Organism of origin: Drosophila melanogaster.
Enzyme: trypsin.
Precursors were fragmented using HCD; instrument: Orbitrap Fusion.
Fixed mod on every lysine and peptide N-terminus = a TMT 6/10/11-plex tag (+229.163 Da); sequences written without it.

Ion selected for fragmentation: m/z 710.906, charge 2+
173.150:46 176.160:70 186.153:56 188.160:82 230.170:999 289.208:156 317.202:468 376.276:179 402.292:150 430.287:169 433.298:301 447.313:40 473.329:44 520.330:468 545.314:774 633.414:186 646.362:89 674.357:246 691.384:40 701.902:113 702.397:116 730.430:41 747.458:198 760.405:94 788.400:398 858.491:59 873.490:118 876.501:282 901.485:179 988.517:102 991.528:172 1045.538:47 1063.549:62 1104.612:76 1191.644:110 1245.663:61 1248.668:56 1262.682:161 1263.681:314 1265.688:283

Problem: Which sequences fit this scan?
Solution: SIDENLSGK (99%)

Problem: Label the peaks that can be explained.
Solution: cleaved tag (230.170), a1 (289.208), b1 (317.202), y1 (376.276), a2 (402.292), b2 (430.287), y2 (433.298), y3 (520.330), b3 (545.314), y4 (633.414), a4 (646.362), b4 (674.357), p-18(2+) (701.902), p-17(2+) (702.397), y5-17 (730.430), y5 (747.458), a5 (760.405), b5 (788.400), y6-18 (858.491), a6 (873.490), y6 (876.501), b6 (901.485), b7 (988.517), y7 (991.528), b8 (1045.538), y8 (1104.612)

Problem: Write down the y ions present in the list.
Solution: y1, y2, y3, y4, y5, y6, y7 and y8.